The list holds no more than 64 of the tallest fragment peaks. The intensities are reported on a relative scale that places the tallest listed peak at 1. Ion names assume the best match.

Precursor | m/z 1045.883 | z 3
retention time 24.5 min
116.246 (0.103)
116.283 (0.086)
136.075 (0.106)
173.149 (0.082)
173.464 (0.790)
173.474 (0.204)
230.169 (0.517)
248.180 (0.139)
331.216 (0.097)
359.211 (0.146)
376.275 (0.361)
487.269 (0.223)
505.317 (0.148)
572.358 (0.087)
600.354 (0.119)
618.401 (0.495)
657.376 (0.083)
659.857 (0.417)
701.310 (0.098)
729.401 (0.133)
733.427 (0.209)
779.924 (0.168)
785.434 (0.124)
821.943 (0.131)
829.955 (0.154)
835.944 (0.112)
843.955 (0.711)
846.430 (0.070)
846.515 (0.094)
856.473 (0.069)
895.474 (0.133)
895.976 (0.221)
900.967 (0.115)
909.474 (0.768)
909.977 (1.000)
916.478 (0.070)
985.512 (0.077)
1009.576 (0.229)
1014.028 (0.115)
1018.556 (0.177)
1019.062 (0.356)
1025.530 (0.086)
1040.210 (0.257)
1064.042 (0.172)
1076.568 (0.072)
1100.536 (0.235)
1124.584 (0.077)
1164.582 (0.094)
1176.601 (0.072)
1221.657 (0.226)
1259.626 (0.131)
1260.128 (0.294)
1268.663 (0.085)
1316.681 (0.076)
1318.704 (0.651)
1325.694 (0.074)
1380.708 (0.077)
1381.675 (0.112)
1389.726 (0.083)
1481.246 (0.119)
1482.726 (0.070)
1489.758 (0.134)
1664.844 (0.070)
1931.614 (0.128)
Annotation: 136.075 = Y immonium; 230.169 = whole tag; 331.216 = a1+; 359.211 = b1+; 376.275 = y1+; 487.269 = b2+; 505.317 = y2+; 572.358 = a3+; 600.354 = b3+; 618.401 = y3+; 657.376 = b4+; 659.857 = y9++; 701.310 = int. PPDYID; 729.401 = b9++; 733.427 = y4+; 779.924 = b10++; 785.434 = b5+; 843.955 = b11++; 846.515 = y5+; 856.473 = b6+; 900.967 = b12-NH3++; 909.474 = b12++; 909.977 = b12++ iso1; 985.512 = b7+; 1009.576 = y6+; 1018.556 = y13++; 1019.062 = y13++ iso1; 1040.210 = parent-NH3+++; 1064.042 = b15++; 1100.536 = b8+; 1221.657 = y8+; 1259.626 = b18++; 1260.128 = y18-NH3++; 1316.681 = y19-NH3++; 1318.704 = y9+
Sequence: [TMT6plex]-EQLGQAEDK[TMT6plex]TQMPPDYIDLEK[TMT6plex] (secure)
Monoisotopic mass: 3134.6414 Da
Bonds covered: 19 of 20
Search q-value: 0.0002
Source protein: Putative golgi vesicle protein (CTHT_0032960, G0S5H3)
Position in protein: 31-51
Residues whose order the peaks leave open: P14-D15

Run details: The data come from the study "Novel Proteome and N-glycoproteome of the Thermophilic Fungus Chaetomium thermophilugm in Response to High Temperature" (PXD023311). Sample from Thermochaetoides thermophila. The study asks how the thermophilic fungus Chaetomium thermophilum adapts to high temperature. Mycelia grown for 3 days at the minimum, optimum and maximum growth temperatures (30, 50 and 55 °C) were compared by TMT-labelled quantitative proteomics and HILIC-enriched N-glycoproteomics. The proteins had been digested by trypsin. Precursors were fragmented using HCD; instrument: Q Exactive Plus.